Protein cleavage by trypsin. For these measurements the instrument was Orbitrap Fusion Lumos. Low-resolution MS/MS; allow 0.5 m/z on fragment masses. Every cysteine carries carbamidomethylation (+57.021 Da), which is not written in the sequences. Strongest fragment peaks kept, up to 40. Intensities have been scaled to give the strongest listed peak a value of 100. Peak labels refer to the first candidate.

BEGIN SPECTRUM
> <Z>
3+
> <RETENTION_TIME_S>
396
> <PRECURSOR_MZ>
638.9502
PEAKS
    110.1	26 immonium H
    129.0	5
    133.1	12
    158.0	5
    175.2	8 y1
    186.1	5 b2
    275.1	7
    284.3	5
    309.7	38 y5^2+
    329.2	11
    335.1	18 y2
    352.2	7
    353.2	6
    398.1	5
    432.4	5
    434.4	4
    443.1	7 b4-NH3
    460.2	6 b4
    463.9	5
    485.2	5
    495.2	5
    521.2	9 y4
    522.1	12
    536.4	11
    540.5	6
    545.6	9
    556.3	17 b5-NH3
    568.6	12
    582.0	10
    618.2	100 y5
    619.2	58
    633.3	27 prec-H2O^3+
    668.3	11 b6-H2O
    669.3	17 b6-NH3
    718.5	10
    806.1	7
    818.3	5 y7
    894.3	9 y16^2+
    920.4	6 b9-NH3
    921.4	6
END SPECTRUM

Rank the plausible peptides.
QGCNLLHGGCTVPGECR
ID confidence: 99%

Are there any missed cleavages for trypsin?
None were missed.

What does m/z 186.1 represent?
The signal at m/z 186.1 is annotated b2: the first 2 residues (QG), charge 1+.

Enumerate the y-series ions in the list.
y1, y2, y4, y5, y7 and y16.